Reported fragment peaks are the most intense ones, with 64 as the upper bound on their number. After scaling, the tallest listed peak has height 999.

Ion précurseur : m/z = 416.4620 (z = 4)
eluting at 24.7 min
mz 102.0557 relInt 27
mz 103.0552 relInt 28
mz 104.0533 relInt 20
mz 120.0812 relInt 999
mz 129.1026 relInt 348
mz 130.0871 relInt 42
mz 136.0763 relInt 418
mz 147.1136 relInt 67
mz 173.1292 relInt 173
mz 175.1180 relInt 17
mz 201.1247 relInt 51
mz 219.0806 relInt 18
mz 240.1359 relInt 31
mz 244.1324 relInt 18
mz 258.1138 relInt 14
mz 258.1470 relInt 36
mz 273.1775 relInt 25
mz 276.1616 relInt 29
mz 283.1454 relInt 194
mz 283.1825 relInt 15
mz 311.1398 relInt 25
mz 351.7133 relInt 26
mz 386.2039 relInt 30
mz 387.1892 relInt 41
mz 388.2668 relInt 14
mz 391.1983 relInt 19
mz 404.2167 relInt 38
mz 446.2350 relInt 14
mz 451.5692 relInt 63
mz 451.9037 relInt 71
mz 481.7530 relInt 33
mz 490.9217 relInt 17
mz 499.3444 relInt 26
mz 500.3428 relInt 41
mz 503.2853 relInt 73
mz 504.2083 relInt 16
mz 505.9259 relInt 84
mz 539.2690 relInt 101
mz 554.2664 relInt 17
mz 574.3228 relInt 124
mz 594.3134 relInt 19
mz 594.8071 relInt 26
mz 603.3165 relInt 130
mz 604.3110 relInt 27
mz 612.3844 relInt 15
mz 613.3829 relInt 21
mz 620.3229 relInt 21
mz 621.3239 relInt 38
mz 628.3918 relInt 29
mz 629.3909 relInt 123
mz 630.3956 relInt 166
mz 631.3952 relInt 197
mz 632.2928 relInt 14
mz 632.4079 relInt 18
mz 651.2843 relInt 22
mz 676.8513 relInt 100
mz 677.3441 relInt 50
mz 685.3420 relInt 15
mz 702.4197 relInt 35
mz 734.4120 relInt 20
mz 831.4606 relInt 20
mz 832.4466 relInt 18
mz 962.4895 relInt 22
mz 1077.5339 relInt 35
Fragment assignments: y_1 (147.1136), y_3 (404.2167), y_4 (503.2853), y_5 (574.3228), y_6 (702.4197), y_6^2 (351.7133), y_7 (831.4606), y_8^2 (481.7530), y_9 (1077.5339), y_9^2 (539.2690), y_10^2 (603.3165), y_11^2 (676.8513), y_11^3 (451.5692), y_12^3 (505.9259), b_2 (311.1398), y_1-18 (129.1026), y_1-17 (130.0871), y_2-18 (258.1470), y_3-18 (386.2039), y_3-17 (387.1892), y_10-18^2 (594.3134), y_10-17^2 (594.8071), b_11-18^2 (685.3420), a_2 (283.1454), KD internal (244.1324), FKD internal (391.1983), YFKD internal (554.2664), E immonium (102.0557), M immonium (104.0533), F immonium (120.0812), Y immonium (136.0763), y_11^3 13C (451.9037)
Assignment: FYFKDMEKAVQEK
Confidence in the match: 99%
Modifications: none
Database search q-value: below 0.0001
Order taken from the database: Q11-E12

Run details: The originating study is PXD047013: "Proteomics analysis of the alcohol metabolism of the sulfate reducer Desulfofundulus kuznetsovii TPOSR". Biological source: Desulfofundulus sp. TPOSR. Sample details: strain: TPOSR (DSM 110707); genome: GCF_011393055.1; material: cells; treatment: lactate (20 mM) as electron donor; time: mid-exponential phase. Digestion was done with trypsin. How were the spectra acquired? On Orbitrap Exploris 480, using HCD.